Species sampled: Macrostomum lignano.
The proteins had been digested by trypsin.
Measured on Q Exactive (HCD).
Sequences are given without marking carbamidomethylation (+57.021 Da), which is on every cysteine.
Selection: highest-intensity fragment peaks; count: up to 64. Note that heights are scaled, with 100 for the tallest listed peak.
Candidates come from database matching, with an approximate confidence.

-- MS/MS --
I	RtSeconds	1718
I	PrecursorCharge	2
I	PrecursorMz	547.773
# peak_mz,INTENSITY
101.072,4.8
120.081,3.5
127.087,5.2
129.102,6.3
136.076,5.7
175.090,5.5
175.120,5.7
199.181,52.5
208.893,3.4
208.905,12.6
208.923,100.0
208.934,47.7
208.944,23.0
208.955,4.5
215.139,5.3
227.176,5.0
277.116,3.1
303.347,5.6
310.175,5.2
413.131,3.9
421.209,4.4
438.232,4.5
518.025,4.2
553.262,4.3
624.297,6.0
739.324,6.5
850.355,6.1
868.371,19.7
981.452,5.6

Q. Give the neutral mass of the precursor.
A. Using (m/z − 1.00728) × 2, the mass is 1093.531 Da.

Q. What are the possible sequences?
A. LLEDADQYK (very strong, 99%)

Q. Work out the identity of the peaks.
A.
immonium Q: 101.072
y1-H2O: 129.102
immonium Y: 136.076
a2: 199.181
b2: 227.176
y2: 310.175
y3-NH3: 421.209
y3: 438.232
y4: 553.262
y5: 624.297
y6: 739.324
y7-H2O: 850.355
y7: 868.371
y8: 981.452